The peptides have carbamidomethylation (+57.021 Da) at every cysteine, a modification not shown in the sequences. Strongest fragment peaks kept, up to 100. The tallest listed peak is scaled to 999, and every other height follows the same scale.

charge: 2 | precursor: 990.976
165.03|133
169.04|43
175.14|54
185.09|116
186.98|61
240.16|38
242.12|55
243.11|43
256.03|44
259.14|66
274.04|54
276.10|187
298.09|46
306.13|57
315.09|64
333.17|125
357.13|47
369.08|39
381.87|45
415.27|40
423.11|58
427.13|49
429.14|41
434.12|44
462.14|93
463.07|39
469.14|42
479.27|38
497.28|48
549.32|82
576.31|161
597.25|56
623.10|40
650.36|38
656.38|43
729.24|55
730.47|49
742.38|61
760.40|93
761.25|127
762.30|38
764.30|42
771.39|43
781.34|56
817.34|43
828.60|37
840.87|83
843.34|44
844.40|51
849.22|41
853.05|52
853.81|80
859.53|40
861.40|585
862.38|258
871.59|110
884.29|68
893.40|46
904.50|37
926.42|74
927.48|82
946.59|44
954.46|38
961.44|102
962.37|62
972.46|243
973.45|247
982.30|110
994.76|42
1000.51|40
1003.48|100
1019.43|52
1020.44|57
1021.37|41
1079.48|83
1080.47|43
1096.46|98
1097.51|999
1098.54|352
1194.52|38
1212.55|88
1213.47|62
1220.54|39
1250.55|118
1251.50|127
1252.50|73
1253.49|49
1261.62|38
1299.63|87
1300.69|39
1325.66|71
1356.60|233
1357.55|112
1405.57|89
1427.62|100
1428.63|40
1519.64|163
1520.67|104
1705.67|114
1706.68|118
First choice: FQGEYGSDPEER[+10.0083]PPNLK[+8.0142] 99%
Modifications: a heavy SILAC label on R12 and a heavy SILAC label on K17
Molecular formula: C74[13C]12H127N17[15N]6O30
Calculated monoisotopic mass: 1979.9344 Da
Backbone bonds with an ion: 12 of 16
Fragment assignments: 259.14: b2-NH3, 276.10: b2, 315.09: b3-H2O, 333.17: b3, 434.12: a4, 462.14: b4, 463.07: b4 iso1, 479.27: y4, 549.32: y9 2+, 576.31: y5, 597.25: a5, 650.36: y11 2+, 742.38: y6, 760.40: y13 2+, 853.81: y15 2+, 871.59: y7, 884.29: b8, 1000.51: y8, 1079.48: y9-H2O, 1097.51: y9, 1098.54: y9 iso1, 1194.52: y10-H2O, 1212.55: y10, 1213.47: y10 iso1, 1299.63: y11, 1300.69: y11 iso1, 1356.60: y12, 1357.55: y12 iso1, 1405.57: b12, 1519.64: y13, 1520.67: y13 iso1, 1705.67: y15, 1706.68: y15 iso1

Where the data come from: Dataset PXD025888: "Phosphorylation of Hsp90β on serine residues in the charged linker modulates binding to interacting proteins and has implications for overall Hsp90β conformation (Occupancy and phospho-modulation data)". Organism(s): Homo sapiens. The mass spectrometer used for acquisition was Orbitrap Fusion. Low-resolution MS/MS; allow 0.5 m/z on fragment masses.